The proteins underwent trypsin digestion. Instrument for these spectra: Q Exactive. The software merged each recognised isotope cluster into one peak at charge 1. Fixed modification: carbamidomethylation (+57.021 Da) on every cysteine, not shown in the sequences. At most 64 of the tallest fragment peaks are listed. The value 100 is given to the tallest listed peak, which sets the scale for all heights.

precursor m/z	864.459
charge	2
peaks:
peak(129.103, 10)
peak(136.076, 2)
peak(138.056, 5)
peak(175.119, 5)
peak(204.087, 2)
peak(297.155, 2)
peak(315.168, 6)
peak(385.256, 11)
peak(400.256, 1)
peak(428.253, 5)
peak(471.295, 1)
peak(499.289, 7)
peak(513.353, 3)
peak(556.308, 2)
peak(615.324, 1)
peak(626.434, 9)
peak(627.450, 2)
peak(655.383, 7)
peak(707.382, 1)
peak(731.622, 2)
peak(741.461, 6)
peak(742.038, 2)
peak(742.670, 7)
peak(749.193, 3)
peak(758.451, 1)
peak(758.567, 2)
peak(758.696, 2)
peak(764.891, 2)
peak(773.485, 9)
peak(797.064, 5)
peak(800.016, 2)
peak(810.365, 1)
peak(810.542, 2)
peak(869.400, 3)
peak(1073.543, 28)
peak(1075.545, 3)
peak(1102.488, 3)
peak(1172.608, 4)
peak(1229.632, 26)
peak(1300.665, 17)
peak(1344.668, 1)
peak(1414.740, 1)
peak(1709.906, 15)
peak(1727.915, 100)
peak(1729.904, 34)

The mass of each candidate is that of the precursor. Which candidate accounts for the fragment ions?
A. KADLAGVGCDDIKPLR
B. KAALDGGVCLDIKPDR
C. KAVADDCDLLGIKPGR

KADLAGVGCDDIKPLR, listed as A.

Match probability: 99%
Labelled peaks: 175.119 = y1; 385.256 = y3; 513.353 = y4; 626.434 = y5; 741.461 = y6; 1073.543 = y9; 1172.608 = y10; 1229.632 = y11; 615.324 = y11(2+); 1300.665 = y12; 707.382 = y13(2+); 764.891 = y14(2+); 315.168 = b3; 428.253 = b4; 499.289 = b5; 556.308 = b6; 655.383 = b7; 1102.488 = b11; 297.155 = b3-H2O; 400.256 = a4; 471.295 = a5; 1727.915 = prec